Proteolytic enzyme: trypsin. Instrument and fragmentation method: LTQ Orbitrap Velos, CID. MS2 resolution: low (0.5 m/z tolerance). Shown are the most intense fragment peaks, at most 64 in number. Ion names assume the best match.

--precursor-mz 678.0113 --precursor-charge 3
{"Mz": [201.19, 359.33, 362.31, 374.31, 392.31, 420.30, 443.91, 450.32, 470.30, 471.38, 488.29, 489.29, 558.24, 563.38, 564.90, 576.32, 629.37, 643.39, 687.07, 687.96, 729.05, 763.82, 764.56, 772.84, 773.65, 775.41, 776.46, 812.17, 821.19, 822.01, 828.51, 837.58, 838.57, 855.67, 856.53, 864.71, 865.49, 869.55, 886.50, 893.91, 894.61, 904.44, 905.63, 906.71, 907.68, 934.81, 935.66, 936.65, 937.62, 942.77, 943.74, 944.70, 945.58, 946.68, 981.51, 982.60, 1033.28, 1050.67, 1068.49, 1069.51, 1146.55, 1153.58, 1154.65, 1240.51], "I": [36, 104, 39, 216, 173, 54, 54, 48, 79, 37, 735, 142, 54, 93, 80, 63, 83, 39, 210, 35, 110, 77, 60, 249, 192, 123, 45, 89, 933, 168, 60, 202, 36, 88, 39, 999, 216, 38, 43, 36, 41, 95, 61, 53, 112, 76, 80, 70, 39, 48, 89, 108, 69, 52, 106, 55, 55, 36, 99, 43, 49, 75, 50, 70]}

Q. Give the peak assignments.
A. 359.33: y3+ +LAR | 488.29: y4+ +E | 775.41: y7+ +DGD | 904.44: y8+ +E | 1146.55: y10+ +LE | 729.05: y13++ +PGR | 821.19: y15++ +PS | 392.31: b1+ +[+304.2054]-S | 576.32: b3+ +PS | 886.50: b6+ +PGR | 629.37: b9++ +LEE | 687.07: b10++ +D | 837.58: b13++ +GDE | 893.91: b14++ +L | 470.30: y4-H2O+ | 812.17: y15-H2O++ | 869.55: b6-NH3+ | 828.51: b13-H2O++ | 772.84: b12++ or y14++ | 776.46: y7+ M+1 | 905.63: y8+ M+1

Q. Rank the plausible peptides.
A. [+304.2054]-SPSPGRLEEDGDELAR
Estimated probability: 99%

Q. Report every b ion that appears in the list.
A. b1, b3, b6, b9, b10, b13 and b14.

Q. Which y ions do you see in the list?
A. y3, y4, y7, y8, y10, y13 and y15.

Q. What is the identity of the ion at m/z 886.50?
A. The peak at m/z 886.50 is the ion b6+, which here means the first 6 residues (SPSPGR), charge 1+.